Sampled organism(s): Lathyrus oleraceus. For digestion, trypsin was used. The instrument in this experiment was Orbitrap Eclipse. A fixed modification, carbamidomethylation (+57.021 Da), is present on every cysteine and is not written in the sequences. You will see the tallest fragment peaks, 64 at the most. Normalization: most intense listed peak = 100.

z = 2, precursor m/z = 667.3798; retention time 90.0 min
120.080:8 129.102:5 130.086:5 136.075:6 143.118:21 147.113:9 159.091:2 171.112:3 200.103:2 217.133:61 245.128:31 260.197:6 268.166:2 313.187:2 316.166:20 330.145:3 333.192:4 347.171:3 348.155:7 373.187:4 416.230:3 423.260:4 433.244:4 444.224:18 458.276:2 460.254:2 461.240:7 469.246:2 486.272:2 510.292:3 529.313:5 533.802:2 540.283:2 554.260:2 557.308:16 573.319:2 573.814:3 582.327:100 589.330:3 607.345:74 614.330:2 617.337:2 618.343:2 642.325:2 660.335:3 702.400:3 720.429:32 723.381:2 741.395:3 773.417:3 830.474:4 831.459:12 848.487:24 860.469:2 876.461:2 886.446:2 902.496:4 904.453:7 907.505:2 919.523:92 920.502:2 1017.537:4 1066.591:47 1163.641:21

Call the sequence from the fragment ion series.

Given a precursor m/z of 667.3798 and a charge of 2+, the neutral mass equals 1332.745 Da.

y ions, from the C-terminus, starting at water plus a proton (19.018):
y1 147.113: +128.095 = K
y2 260.197: +113.084 = L/I
y3 423.260: +163.063 = Y
y4 510.292: +87.032 = S
y5 607.345: +97.053 = P
y6 720.429: +113.084 = L/I
y7 848.487: +128.058 = Q
y8 919.523: +71.036 = A
y9 1066.591: +147.068 = F
y10 1163.641: +97.050 = P
MH+ - last y ion: 170.11 = perhaps A + V, or G + L/I (order unknown)

b ladder (N-terminus first), start = proton (1.007):
b2 171.112: +170.105 = perhaps A + V, or G + L/I (order unknown)
b3 268.166: +97.054 = P
b5 486.272: +218.106 = perhaps A + F (order unknown)
b6 614.330: +128.058 = Q

From these steps alone: <170.105>PFAQLPSYLK. L stands for leucine or isoleucine, which have the same mass.

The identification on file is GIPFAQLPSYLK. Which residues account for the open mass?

170.105 Da is GI, whose residues add up to 170.106.
Its calculated mass is 1332.744 Da, and the precursor gives 1332.745.

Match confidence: 0.99
Fragment matches: [(120.080, "immonium F"), (129.102, "y1-H2O"), (130.086, "y1-NH3"), (136.075, "immonium Y"), (143.118, "a2"), (147.113, "y1"), (171.112, "b2"), (200.103, "internal AQ"), (217.133, "internal PF-CO"), (245.128, "internal PF"), (260.197, "y2"), (268.166, "b3"), (313.187, "internal AQL"), (316.166, "internal PFA"), (330.145, "internal PSY-H2O"), (347.171, "internal FAQ"), (348.155, "internal PSY"), (416.230, "y7-NH3^2+"), (423.260, "y3"), (444.224, "internal PFAQ"), (458.276, "a5"), (460.254, "internal FAQL"), (461.240, "internal LPSY"), (486.272, "b5"), (510.292, "y4"), (533.802, "y9^2+"), (557.308, "internal PFAQL"), (573.319, "y10-H2O^2+"), (573.814, "y10-NH3^2+"), (582.327, "y10^2+"), (589.330, "y5-H2O"), (607.345, "y5"), (614.330, "b6"), (720.429, "y6"), (830.474, "y7-H2O"), (831.459, "y7-NH3"), (848.487, "y7"), (902.496, "y8-NH3"), (919.523, "y8"), (1066.591, "y9"), (1163.641, "y10")]